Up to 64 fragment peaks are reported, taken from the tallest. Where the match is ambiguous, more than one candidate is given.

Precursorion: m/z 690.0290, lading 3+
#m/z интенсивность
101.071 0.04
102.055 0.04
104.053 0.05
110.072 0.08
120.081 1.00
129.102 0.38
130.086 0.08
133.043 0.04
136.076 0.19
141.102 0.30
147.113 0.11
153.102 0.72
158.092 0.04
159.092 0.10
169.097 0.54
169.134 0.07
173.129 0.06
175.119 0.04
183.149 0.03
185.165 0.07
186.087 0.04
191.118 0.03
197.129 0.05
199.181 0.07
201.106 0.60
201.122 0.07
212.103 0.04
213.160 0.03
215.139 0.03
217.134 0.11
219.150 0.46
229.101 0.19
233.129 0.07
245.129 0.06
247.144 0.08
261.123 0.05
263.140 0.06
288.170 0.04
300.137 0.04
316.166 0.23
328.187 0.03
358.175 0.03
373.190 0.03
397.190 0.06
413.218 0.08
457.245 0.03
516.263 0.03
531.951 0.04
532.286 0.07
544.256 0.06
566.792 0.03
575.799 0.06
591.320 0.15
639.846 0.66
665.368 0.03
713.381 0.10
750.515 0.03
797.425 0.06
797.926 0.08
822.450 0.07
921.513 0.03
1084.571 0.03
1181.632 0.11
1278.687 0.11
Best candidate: FVPMPAFPPYVYNRLEK
P(correct): 99%
Elemental formula: C101H146N22O23S | Calculated mass: 2067.0652 Da | Explained intensity: 52% | Bonds covered: 9 of 16 | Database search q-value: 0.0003 | Neutral mass: 2067.065 Da | Order taken from the database: F1-V2, P3-M4, P5-A6, Y12-E16
Peaks accounted for: 102.055 -> imm E, 104.053 -> imm M, 120.081 -> imm F, 129.102 -> y(1)-H2O, 130.086 -> y(1)-NH3, 136.076 -> imm Y, 147.113 -> y(1), 219.150 -> a(2), 247.144 -> b(2), 300.137 -> internal-MPA, 316.166 -> internal-PAF, 358.175 -> internal-PPY, 397.190 -> internal-PMPA, 413.218 -> internal-PAFP, 457.245 -> internal-PPYV, 544.256 -> internal-PMPAF, 591.320 -> y(9)(2+), 639.846 -> y(10)(2+), 713.381 -> y(11)(2+), 797.425 -> y(13)(2+), 797.926 -> y(13)(2+)+i, 822.450 -> y(6), 921.513 -> y(7), 1084.571 -> y(8), 1181.632 -> y(9), 1278.687 -> y(10)

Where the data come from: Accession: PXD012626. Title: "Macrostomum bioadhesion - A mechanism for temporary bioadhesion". Sample organism: Macrostomum lignano. The sample: strain: DV1. Cleaved with trypsin. Which instrument and fragmentation? Q Exactive and HCD.